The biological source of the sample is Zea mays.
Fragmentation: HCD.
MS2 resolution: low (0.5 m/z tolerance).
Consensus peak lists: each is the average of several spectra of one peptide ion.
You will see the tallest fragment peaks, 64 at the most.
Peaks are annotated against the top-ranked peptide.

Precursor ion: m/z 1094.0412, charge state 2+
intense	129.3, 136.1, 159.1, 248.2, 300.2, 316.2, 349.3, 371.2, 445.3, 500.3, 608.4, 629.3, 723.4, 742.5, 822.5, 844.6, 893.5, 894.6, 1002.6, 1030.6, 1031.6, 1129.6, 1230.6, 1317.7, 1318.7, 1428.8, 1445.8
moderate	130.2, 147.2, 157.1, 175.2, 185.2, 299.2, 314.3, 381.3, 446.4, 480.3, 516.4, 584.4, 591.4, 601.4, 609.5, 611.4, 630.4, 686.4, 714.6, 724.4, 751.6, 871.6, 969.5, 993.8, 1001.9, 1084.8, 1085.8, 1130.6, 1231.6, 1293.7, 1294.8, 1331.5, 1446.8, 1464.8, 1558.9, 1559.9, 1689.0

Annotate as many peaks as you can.
147.2 y1; 248.2 y2; 349.3 y3; 480.3 y4; 608.4 y5; 723.4 y6; 822.5 y7; 893.5 y8; 1030.6 y9; 1129.6 y10; 1230.6 y11; 1317.7 y12; 1445.8 y13; 1558.9 y14; 844.6 y15 2+; 1001.9 y17 2+; 185.2 b2; 371.2 b3; 500.3 b4; 629.3 b5; 742.5 b6; 1294.8 b11; 1464.8 b13; 591.4 y5-NH3; 1428.8 y13-NH3; 611.4 b5-H2O; 157.1 a2; 601.4 a5; 714.6 y13-H2O 2+ or a6; 159.1 W immonium; 609.5 y5 M+1; 630.4 b5 M+1; 894.6 y8 M+1; 1031.6 y9 M+1; 1130.6 y10 M+1; 1231.6 y11 M+1; 1318.7 y12 M+1; 1559.9 y14 M+1

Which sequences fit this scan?
AIWEELQSTVHAVDQMTTK (secure, 99%)

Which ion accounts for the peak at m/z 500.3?
mz=500.3; ion=b4; description=the first 4 residues (AIWE), charge 1+